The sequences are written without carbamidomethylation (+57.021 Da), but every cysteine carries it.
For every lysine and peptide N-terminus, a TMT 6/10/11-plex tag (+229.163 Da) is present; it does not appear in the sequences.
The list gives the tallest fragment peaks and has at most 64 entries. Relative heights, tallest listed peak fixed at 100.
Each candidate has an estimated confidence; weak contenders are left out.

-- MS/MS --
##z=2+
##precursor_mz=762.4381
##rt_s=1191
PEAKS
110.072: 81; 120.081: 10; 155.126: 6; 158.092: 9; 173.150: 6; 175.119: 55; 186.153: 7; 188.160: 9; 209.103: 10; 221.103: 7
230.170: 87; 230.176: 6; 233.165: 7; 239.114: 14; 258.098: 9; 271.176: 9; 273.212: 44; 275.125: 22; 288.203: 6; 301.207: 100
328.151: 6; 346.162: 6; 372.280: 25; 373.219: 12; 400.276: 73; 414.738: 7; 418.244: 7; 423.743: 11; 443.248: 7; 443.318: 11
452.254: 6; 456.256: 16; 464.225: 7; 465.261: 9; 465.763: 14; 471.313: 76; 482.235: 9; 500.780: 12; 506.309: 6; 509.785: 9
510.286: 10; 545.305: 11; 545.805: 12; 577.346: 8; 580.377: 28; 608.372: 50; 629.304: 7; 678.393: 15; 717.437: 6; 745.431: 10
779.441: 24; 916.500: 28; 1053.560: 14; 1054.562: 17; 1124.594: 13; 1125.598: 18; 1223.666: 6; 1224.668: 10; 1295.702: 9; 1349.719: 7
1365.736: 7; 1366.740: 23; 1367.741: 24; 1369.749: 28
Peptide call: AVAHHTTAAFIR (prob. 0.99)
PTMs: only the fixed ones; Molecular formula: C66[13C]4H111N20[15N]O17; Matched intensity: 79%; Protein: 26S proteasome regulatory subunit 6B (PSMC4, P43686); Neutral mass: 1522.862 Da; Order not fixed by the main ion series: none
Peaks accounted for: {"y1": 175.119, "y2": 288.203, "y4": 506.309, "y5": 577.346, "y6": 678.393, "y7": 779.441, "y8": 916.500, "y9": 1053.560, "y10": 1124.594, "y11": 1223.666, "b1": 301.207, "b2": 400.276, "b3": 471.313, "b4": 608.372, "b5": 745.431, "b6++": 423.743, "b8++": 509.785, "b9++": 545.305, "y1-NH3": 158.092, "y2-NH3": 271.176, "y3-NH3": 418.244, "b6-H2O++": 414.738, "b7-H2O++": 465.261, "b8-H2O++": 500.780, "a1": 273.212, "a2": 372.280, "a3": 443.318, "a4": 580.377, "a5": 717.437, "int(AH)": 209.103, "int(HT-H2O)": 221.103, "int(HT)": 239.114, "int(HH)": 275.125, "int(AHH)": 346.162, "H immonium": 110.072, "F immonium": 120.081, "tag ion": 230.170, "b8++ iso1": 510.286, "b9++ iso1": 545.805, "y9 iso1": 1054.562}

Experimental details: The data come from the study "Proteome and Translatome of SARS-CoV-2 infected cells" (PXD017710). Biological source: Homo sapiens. The protease used was trypsin. Acquisition: HCD on Q Exactive HF.